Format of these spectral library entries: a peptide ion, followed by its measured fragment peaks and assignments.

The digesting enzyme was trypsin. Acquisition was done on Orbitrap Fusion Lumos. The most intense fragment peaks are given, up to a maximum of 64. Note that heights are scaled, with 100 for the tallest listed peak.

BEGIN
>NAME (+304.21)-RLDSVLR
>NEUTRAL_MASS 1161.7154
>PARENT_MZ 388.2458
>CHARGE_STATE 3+
        mz          I Annotation
--------------------------------
   112.087          9 immonium R-NH3
   158.092         14     y1-NH3
   175.119         61         y1
   226.825         20
   231.162         10       b1^2
   240.167          3
   244.183          3
   271.176         26     y2-NH3
   283.153          3
   284.151          2
   288.202         20         y2
   296.217          3
   296.708          6
   305.214         23  whole tag
   309.224          9
   322.240          9
   345.216         61       b3^2
   424.270         29
   438.268         23       b5^2
   444.289         40
   474.303        100         y4
   480.813         14
   492.783         29
   495.793         20
   501.297         87
   503.299         50
   504.305         59
   504.805         62
   515.794         12
   589.330         47         y5
   616.320          3
   622.341          4
   643.316          5
   650.336          3
   672.396          8     b3-NH3
   684.402          4     y6-H2O
   686.395          8
   692.417          3
   697.372          3
   702.413         47         y6
   712.396         10
   714.392          9
   718.396          5
   720.411          4
   721.407          8
   759.432          4     b4-NH3
   799.476          7
   803.488          4
   805.499          4
   827.474          5
   828.470          6
   833.490          4
   834.498          4
   841.488          8
   847.531          5         a5
   875.524          4         b5
   936.153          2
  1156.053          2
END
Estimated confidence: 0.98

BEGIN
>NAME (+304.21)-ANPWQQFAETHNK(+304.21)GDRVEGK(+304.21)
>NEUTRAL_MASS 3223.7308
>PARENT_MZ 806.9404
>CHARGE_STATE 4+
        mz          I Annotation
--------------------------------
   226.819         40
   230.170         21
   233.180         12
   305.214         15  whole tag
   373.220         34
   376.251         21         b1
   387.216         12
   388.287          8
   436.255         29
   446.780          7       y5^2
   447.282          8   y5^2 13C
   450.316         13
   451.245         10
   451.321         42         y1
   490.295        100         b2
   508.342         23         y2
   564.405         26
   587.345          8         b3
   617.021          7      y11^3
   622.329         11
   635.891          9
   636.396          9
   677.489         17
   684.381          8
   707.387          7
   733.068         11
   751.377         30
   752.380         38
   773.428         27         b4
   789.464         10
   798.454         23
   798.952         35
   802.933         41
   803.185         42
   861.512         45
   862.514         55
   901.477         16         b5
   901.578         19
   907.142         11
   912.822         25
   925.026         11      y11^2
   925.533         16  y11^2 13C
   950.831         11
   990.055         16
  1022.207         88
  1025.570         28
  1154.123          7  y15-NH3^2
  1162.623          8      y15^2
  1163.138         22
  1176.620          8         b7
  1177.625          9     b7 13C
  1178.634         12    b7 13C2
  1227.164         15
  1288.161         11
  1368.727          8
  1369.211          8
  1384.720          9
  1452.240         28
  1452.751         79
  1453.233         31
  1455.759         28
  1457.762         29
  1458.768         54
  2981.670         12
END
Estimated confidence: 0.99

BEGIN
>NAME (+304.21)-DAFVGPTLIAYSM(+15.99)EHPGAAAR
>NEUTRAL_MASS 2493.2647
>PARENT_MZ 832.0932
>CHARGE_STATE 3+
        mz          I Annotation
--------------------------------
   226.814         20
   226.830         19
   230.170         13
   238.118         26 internal-GPT-H2O
   256.129         10 internal-GPT
   305.214         10  whole tag
   369.212          9 internal-GPTL
   397.722         13
   406.262         11
   420.241         25         b1
   425.804         10
   451.319         32
   475.338         10
   482.774          9
   487.766         27
   491.278         16         b2
   496.772         18
   507.309         21
   522.357         12
   536.248         14
   542.303         79         y6
   544.308         33
   567.877         33
   582.359         11
   602.381         10
   610.353         10         a3
   616.406          9
   620.394         39
   638.347         59         b3
   648.383          9
   665.937         16
   679.361         28         y7
   708.296         22
   710.417         11
   737.415        100         b4
   794.437         73         b5
   808.401         14         y8
   811.095          9
   826.463         12
   826.783         18
   857.960         14
   891.439         11   y9-CH4SO
   957.508         11
   974.523         23     b7-H2O
   978.472         33  y10-CH4SO
   992.536         26         b7
  1038.569         16
  1042.470         15        y10
  1044.568         50
  1065.453          9
  1105.619         16         b8
  1141.532         25  y11-CH4SO
  1167.619         25
  1205.529         11        y11
  1212.573         37  y12-CH4SO
  1276.577         16        y12
  1277.571         16    y12 13C
  1325.658         14  y13-CH4SO
  1360.643         10
  1361.648         13
  1502.823         17
  1503.819         18
  1506.822         13
  1508.825          9
END
Estimated confidence: 0.99